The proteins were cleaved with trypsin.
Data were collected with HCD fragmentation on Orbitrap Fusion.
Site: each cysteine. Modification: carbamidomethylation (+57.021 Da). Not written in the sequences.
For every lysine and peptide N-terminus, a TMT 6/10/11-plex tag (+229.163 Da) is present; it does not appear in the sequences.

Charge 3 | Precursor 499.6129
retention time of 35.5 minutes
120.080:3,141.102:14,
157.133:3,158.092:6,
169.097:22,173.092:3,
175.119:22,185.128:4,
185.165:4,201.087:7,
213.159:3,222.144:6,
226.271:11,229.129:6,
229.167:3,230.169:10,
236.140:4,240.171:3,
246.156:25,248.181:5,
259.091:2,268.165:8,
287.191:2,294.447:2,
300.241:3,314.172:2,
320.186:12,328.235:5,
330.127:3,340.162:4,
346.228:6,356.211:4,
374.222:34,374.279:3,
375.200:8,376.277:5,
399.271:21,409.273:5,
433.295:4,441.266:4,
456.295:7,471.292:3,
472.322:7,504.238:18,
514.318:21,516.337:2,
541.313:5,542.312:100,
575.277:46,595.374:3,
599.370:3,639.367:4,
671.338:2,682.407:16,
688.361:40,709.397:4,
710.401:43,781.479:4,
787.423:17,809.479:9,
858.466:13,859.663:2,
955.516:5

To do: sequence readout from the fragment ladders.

Since the precursor at m/z 499.6129 has charge 3+, its neutral mass is 1495.817 Da.

y series, C-terminal residue first, counted from water plus a proton (19.018):
y1 175.119: +156.101 = R
y2 246.156: +71.037 = A
y3 375.200: +129.044 = E
y4 504.238: +129.038 = E
y5 575.277: +71.039 = A
y6 688.361: +113.084 = L/I
y7 787.423: +99.062 = V
y8 858.466: +71.043 = A
y9 955.516: +97.050 = P
The whole peptide (MH+) lies 541.31 above the last y ion, matching residues left unassigned

b fragments, read from the N-terminus, starting with one proton (1.007):
b1 287.191: +286.184 = G with the terminal +229.16
b2 374.222: +87.031 = S
b4 542.312: +168.090 = possibly A + P
b5 639.367: +97.055 = P
b6 710.401: +71.034 = A

Putting the steps together: GS{168.090}PAVLAEEAR. This is not a full sequence. L = Leu or Ile.

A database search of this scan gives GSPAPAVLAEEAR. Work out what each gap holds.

PA accounts for the 168.090 gap (calc. 168.090).
Total: 1495.820 Da calculated, 1495.817 Da from the precursor.

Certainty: 99%
Ion assignments: 141.102 [internal PA-CO]; 157.133 [internal LA-CO]; 158.092 [y1-NH3]; 169.097 [internal PA]; 173.092 [internal AE-CO]; 175.119 [y1]; 185.128 [internal LA]; 185.165 [internal VL-CO]; 201.087 [internal AE]; 213.159 [internal VL]; 229.129 [y2-NH3]; 230.169 [whole tag]; 246.156 [y2]; 259.091 [internal EE]; 268.165 [internal PAV]; 287.191 [b1]; 314.172 [internal LAE]; 330.127 [internal AEE]; 346.228 [a2]; 356.211 [b2-H2O]; 374.222 [b2]; 375.200 [y3]; 504.238 [y4]; 514.318 [a4]; 542.312 [b4]; 575.277 [y5]; 639.367 [b5]; 671.338 [y6-NH3]; 682.407 [a6]; 688.361 [y6]; 710.401 [b6]; 787.423 [y7]; 858.466 [y8]; 955.516 [y9]